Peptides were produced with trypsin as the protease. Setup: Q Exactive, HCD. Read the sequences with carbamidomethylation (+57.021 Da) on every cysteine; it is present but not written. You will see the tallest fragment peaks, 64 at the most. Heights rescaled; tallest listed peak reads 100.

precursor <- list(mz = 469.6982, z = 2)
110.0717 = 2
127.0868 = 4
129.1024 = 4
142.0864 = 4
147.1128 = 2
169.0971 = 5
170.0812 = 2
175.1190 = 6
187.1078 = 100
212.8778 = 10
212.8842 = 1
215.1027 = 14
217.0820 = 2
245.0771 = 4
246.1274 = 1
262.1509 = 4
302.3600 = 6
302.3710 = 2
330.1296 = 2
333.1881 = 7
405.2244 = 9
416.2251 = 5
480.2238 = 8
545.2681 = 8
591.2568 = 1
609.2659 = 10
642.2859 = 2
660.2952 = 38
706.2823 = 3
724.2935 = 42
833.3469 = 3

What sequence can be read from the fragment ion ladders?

For precursor m/z 469.6982 and charge 2+: neutral mass 937.382 Da.

y series (read from the C-terminus; start 19.018, water plus a proton):
y1 175.1190: +156.1012 = R
y2 262.1509: +87.0319 = S
y3 333.1881: +71.0372 = A
y4 480.2238: +147.0357 = M(+15.99)
y5 609.2659: +129.0421 = E
y6 724.2935: +115.0276 = D
Last y ion to MH+: 214.10 = a gap that fits D + V (order open)

b ladder, read from the N-terminal end, beginning with a proton (1.007):
b2 215.1027: +214.0954 = a gap that fits D + V (order open)
b3 330.1296: +115.0269 = D

Putting the steps together: (214.0954 Da)DEM[Oxidation]ASR. This is not a full sequence.

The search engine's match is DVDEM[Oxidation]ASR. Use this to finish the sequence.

214.0954 Da is DV, whose residues add up to 214.095.
Total: 937.381 Da calculated, 937.382 Da from the precursor.

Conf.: 99%
Annotated peaks:
175.1190: y1
187.1078: a2
215.1027: b2
217.0820: DE-CO internal
245.0771: DE internal
262.1509: y2
330.1296: b3
333.1881: y3
416.2251: y4-CH4SO
480.2238: y4
545.2681: y5-CH4SO
591.2568: y5-H2O
609.2659: y5
660.2952: y6-CH4SO
706.2823: y6-H2O
724.2935: y6